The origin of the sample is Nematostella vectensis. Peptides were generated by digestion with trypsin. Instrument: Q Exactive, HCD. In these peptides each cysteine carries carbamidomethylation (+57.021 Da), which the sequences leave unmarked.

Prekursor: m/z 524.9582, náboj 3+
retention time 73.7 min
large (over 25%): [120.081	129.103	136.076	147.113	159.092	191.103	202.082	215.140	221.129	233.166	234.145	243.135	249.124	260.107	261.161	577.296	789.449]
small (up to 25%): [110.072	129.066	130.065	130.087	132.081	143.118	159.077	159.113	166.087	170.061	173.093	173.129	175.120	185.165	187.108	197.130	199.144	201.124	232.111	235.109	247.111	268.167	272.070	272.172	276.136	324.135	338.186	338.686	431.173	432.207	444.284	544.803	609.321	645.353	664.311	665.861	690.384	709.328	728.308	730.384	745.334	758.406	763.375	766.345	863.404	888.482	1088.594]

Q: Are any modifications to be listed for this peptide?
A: Negative.

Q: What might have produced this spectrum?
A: LEIESIDKSNPISK
Chance of being right: 99%

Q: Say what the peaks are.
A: y1 +K at 147.113, y2 +S at 234.145, y4 +PI at 444.284, y6 +SN at 645.353, y8 +DK at 888.482, y10 +SI at 1088.594, y10++ at 544.803, y11++ +E at 609.321, y12++ +I at 665.861, y13++ +E at 730.384, b2 +LE at 243.135, y1-H2O at 129.103, y1-NH3 at 130.087, a2 at 215.140

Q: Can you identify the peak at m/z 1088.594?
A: m/z 1088.594: y10, the last 10 residues (SIDKSNPISK), charge 1+.

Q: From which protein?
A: Vacuolar protein sorting-associated protein 35 (NEMVEDRAFT_v1g161846, A7RRD4), residues 355 to 368.

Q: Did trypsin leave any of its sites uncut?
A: 1 (after K8).